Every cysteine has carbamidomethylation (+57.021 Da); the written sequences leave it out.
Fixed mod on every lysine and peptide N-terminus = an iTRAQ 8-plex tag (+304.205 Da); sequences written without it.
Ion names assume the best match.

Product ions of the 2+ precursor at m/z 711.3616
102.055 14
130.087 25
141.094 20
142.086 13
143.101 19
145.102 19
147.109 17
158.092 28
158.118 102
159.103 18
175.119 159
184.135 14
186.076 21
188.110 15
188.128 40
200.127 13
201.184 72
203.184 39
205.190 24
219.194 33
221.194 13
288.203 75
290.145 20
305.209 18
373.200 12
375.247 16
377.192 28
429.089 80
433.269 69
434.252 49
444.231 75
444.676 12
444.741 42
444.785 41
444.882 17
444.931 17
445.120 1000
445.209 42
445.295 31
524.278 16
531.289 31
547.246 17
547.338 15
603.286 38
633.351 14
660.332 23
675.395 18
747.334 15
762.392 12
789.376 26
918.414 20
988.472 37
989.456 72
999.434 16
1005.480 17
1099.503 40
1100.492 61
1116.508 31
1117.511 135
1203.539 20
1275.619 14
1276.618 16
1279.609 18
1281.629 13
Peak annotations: [(175.12, "y1"), (288.20, "y2"), (531.29, "y4"), (660.33, "y5"), (789.38, "y6"), (918.41, "y7"), (989.46, "y8"), (433.27, "b1"), (633.35, "b3"), (762.39, "b4"), (1005.48, "b6"), (158.09, "y1-17"), (1116.51, "b7-18"), (102.06, "Imm-E"), (305.21, "intact tag")]
Peptide: QAEEENELR
P(correct): 99%
PTMs: only the fixed ones | Share of listed intensity explained: 20% | Bond coverage: 8 of 8 | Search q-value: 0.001 | Source protein: Formin-like 2 (Fmnl2, A0ABK0LBX3) | Neutral mass: 1420.709 Da | Residues whose order the peaks leave open: none

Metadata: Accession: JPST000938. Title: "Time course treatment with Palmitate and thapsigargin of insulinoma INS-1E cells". The sample is from Rattus rattus. Sample details: material: INS-1E insulinoma cells; strain: INS-1E. Digestion was done with trypsin. Acquired on LTQ Orbitrap Velos with HCD.